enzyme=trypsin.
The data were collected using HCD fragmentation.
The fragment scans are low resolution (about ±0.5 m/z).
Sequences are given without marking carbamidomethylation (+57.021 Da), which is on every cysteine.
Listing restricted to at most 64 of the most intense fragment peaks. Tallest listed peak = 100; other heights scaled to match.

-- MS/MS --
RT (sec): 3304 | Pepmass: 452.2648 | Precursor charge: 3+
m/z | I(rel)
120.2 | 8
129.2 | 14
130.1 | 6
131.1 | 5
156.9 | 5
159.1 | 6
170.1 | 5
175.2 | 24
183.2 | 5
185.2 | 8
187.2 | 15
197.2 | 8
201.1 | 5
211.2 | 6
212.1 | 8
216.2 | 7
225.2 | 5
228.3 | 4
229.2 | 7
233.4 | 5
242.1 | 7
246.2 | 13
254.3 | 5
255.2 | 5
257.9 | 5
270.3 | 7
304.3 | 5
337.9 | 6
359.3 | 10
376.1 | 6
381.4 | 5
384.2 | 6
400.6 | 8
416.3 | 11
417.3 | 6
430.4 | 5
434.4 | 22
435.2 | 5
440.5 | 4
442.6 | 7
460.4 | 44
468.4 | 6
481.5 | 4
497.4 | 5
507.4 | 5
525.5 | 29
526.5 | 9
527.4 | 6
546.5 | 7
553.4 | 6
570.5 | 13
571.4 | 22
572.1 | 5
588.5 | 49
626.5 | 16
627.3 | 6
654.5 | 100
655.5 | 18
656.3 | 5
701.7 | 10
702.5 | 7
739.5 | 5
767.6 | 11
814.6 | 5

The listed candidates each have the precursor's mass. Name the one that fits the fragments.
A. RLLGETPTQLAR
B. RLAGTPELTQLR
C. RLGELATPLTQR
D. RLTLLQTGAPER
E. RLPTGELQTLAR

E, i.e. RLPTGELQTLAR. For the b and y ions, the match counts are 9 for A, 4 for B, 4 for C, 6 for D and 12 for E.

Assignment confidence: very strong, 99%
Fragment matches: 175.2 y1 +R | 246.2 y2 +A | 359.3 y3 +L | 460.4 y4 +T | 588.5 y5 +Q | 270.3 b2 +RL | 468.4 b4 +PT | 525.5 b5 +G | 654.5 b6 +E | 767.6 b7 +L | 228.3 y2-H2O | 570.5 y5-H2O | 571.4 y5-NH3 | 507.4 b5-H2O | 129.2 a1 | 626.5 a6 | 526.5 b5 isotope | 655.5 b6 isotope